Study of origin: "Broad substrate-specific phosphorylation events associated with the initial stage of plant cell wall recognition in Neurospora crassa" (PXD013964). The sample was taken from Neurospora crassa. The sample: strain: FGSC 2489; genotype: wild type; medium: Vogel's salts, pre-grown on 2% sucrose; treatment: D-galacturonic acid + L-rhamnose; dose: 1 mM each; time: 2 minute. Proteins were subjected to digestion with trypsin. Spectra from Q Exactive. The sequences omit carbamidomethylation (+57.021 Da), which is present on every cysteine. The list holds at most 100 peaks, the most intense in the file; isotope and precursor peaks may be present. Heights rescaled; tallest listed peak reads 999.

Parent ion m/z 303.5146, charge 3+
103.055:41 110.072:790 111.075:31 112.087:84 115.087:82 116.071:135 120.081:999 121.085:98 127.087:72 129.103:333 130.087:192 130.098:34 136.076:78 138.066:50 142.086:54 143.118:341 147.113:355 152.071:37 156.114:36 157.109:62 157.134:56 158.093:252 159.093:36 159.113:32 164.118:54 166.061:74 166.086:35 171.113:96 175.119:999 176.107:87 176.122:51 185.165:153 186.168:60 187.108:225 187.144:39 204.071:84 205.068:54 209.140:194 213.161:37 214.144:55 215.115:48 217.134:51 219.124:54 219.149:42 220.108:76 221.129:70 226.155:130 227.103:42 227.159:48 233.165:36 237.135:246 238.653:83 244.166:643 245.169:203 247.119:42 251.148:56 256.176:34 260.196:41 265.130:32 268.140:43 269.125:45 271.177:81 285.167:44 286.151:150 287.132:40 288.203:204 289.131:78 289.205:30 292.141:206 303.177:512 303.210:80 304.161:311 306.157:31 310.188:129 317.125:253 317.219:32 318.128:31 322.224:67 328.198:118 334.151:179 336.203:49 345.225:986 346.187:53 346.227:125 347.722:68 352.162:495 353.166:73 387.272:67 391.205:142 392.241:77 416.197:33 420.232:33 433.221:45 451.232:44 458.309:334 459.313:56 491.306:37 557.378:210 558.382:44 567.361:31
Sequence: DVHVIGIR, probability 99%
Calculated monoisotopic mass: 907.5240 Da
Precursor mass error: -2.2 ppm
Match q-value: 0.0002
Protein match: 2-oxoglutarate reductase (NCU01439, Q7RWH3)
Residues: 98-105
Organism: Neurospora crassa
Precursor neutral mass: 907.522 Da
Fragment assignments: 110.07 is immonium H, 111.08 is immonium H iso1, 112.09 is immonium R-NH3, 157.11 is y1-H2O, 158.09 is y1-NH3, 175.12 is y1, 176.12 is y1 iso1, 187.11 is a2, 271.18 is y2-NH3, 288.20 is y2, 289.21 is y2 iso1, 328.20 is y3-NH3, 334.15 is b3-H2O, 336.20 is int(VHV), 345.23 is y3, 346.23 is y3 iso1, 347.72 is y6²⁺, 352.16 is b3, 353.17 is b3 iso1, 433.22 is b4-H2O, 451.23 is b4, 458.31 is y4, 459.31 is y4 iso1, 557.38 is y5, 558.38 is y5 iso1